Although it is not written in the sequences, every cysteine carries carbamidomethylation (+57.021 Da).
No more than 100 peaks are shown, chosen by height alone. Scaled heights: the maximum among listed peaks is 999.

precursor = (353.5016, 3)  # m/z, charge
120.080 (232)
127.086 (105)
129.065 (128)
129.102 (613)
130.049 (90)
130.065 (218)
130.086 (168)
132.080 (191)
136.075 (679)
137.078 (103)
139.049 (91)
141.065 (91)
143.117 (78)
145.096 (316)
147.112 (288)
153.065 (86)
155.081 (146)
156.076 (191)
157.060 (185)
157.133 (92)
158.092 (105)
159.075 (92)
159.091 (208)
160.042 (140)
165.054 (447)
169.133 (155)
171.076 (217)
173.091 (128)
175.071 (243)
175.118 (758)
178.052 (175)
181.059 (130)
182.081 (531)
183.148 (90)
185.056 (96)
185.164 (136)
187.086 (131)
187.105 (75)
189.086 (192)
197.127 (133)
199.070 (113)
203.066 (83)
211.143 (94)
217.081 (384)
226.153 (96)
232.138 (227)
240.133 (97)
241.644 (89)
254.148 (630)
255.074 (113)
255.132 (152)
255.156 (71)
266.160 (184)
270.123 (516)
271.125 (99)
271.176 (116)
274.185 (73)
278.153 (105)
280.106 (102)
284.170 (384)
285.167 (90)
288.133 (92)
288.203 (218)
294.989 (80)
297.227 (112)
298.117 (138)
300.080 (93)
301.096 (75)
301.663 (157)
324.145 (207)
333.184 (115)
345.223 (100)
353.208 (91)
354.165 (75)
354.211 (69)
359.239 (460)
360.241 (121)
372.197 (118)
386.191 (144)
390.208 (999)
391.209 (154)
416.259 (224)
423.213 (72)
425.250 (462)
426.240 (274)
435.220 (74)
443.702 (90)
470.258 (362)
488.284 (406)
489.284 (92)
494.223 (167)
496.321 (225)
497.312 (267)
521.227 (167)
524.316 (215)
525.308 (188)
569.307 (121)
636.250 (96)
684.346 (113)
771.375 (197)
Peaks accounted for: 129.102 is y1-18; 284.170 is y2; 470.258 is y3; 145.096 is a2; 147.112 is y1; 159.091 is imm(W); 771.375 is y6; 266.160 is y2-18; 130.086 is y1-17; 494.223 is y8^2+; 155.081 is b2-18; 386.191 is y6^2+; 173.091 is b2; 569.307 is y4; 684.346 is y5; 285.167 is y4^2+; 443.702 is y7^2+
Candidates, best first:
1. ATDSDVWHK	0.90
Elemental formula: C46H67N13O16; Calculated monoisotopic mass: 1057.4829 Da; Error: +0.1 ppm; Bond coverage: 8 of 8; Protein: Titin (Ttn, A2ASS6); Protein positions: 15613-15621; Species: Mus musculus; Precursor neutral mass: 1057.483 Da; Order not shown by the fragments: none

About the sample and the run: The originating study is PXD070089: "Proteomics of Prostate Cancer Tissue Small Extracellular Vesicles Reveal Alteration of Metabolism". This one is from Mus musculus. Experimental condition: material: prostate tissue small extracellular vesicles; extract: ultracentrifugation with iodixanol density cushion. Enzymatic digestion was performed using trypsin. Tandem mass spectra were obtained on Q Exactive HF by means of HCD fragmentation.